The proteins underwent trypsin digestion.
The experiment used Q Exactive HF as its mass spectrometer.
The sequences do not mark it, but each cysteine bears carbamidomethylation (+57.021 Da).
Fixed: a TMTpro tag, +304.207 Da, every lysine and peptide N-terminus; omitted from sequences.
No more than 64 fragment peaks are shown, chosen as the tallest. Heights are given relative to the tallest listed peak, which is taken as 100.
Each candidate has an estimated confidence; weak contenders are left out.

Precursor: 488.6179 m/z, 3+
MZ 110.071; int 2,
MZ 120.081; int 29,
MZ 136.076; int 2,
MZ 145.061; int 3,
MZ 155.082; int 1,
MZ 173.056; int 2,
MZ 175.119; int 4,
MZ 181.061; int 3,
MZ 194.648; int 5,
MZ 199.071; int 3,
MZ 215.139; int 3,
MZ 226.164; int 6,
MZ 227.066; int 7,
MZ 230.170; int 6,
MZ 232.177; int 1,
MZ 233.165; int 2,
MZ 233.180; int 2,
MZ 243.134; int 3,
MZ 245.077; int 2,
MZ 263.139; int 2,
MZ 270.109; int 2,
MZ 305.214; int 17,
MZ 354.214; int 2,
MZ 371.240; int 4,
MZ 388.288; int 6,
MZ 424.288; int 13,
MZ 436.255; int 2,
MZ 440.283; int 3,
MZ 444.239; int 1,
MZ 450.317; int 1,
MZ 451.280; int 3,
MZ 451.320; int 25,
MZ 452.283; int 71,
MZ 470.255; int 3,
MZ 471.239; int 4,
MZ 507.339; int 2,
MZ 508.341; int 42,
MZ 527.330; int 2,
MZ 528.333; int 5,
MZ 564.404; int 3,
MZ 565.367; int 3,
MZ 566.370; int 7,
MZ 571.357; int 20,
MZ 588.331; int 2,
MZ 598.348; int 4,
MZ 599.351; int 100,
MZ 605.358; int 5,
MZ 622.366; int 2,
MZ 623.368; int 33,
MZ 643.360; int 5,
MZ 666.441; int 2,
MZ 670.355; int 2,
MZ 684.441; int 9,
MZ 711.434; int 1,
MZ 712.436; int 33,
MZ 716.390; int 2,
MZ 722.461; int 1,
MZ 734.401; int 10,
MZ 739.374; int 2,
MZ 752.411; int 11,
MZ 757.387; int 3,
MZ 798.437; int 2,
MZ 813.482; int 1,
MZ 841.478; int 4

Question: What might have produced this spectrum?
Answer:
1) FFLEN[Deamidated]GK, 0.99

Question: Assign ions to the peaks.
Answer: 120.08 is immonium F, 145.06 is int N[Deamidated]G-28, 173.06 is int N[Deamidated]G, 215.14 is int LE-28, 226.16 is y1^2+, 227.07 is int EN[Deamidated]-18, 243.13 is int LE, 245.08 is int EN[Deamidated], 305.21 is intact tag, 424.29 is a1, 451.32 is y1, 452.28 is b1, 508.34 is y2, 571.36 is a2, 599.35 is b2, 605.36 is y3-18, 623.37 is y3, 684.44 is a3, 712.44 is b3, 734.40 is y4-18, 752.41 is y4, 813.48 is a4, 841.48 is b4

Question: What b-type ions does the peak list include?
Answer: b1, b2, b3 and b4.